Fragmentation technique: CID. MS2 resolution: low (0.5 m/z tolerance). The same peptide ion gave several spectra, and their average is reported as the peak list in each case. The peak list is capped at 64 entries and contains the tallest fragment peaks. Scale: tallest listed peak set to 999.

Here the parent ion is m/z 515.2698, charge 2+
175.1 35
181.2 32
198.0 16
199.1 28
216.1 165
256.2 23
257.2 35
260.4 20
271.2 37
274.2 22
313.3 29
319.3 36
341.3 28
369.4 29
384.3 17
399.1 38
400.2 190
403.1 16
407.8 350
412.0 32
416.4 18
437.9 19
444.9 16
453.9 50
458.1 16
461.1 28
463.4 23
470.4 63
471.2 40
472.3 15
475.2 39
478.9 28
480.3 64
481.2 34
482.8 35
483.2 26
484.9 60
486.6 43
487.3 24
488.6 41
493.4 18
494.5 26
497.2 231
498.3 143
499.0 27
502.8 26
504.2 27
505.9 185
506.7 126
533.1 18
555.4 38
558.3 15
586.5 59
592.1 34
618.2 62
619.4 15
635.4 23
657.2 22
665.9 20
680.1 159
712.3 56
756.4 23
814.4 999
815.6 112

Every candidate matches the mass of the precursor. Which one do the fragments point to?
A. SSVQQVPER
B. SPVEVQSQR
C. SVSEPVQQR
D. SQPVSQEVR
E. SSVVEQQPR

Final answer: D, SQPVSQEVR.

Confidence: 0.99
Fragment annotation: 175.1 (y1), 199.1 (b2-NH3), 216.1 (b2), 256.2 (y2-H2O), 274.2 (y2), 313.3 (b3), 407.8 (y7^2+), 505.9 (precursor-H2O^2+), 618.2 (y5), 756.4 (b7), 814.4 (y7), 815.6 (y7 M+1)